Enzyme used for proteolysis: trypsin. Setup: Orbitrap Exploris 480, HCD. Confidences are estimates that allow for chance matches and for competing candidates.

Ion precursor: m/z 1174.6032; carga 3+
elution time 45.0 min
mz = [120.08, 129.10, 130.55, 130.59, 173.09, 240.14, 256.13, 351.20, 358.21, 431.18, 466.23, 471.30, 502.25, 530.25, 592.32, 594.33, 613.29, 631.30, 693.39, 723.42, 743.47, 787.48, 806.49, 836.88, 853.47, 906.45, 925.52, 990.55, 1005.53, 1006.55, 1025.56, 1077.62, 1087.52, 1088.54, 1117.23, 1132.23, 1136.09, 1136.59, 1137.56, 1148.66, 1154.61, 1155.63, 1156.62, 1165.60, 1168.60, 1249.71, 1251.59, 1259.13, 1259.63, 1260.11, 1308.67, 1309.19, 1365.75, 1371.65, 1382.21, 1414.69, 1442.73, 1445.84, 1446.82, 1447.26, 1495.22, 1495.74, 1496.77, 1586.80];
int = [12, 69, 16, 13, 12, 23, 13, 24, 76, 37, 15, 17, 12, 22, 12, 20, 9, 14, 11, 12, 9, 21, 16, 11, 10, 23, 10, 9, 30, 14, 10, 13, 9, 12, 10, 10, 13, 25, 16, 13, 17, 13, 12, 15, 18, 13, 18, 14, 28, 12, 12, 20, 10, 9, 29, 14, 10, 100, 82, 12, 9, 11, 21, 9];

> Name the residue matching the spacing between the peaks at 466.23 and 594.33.
Difference 128.10, in line with lysine (K) (residue mass 128.09).

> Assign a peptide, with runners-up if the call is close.
TAEEVTKFVMDYEEFEKPVTAATVLVKDGFK 0.99

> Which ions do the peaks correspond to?
- y3, 351.20
- y4, 466.23
- y5, 594.33
- y6, 693.39
- y7, 806.49
- y10, 1077.62
- y11, 1148.66
- y12, 1249.71
- y14, 1445.84
- y14^2, 723.42
- y15^2, 787.48
- y17^2, 925.52
- y20^2, 1136.09
- y22^2, 1259.13
- y23^2, 1308.67
- y24^2, 1382.21
- y26^2, 1496.77
- y29^3, 1117.23
- b2, 173.09
- b4, 431.18
- b5, 530.25
- b6, 631.30
- b8, 906.45
- b9, 1005.53
- b11, 1251.59
- b14^2, 836.88
- b18^2, 1087.52
- y1-H2O, 129.10
- b6-H2O, 613.29
- a5, 502.25
- precursor-H2O^3, 1168.60
- imm(F), 120.08
- y20^2 iso1, 1136.59
- y22^2 iso1, 1259.63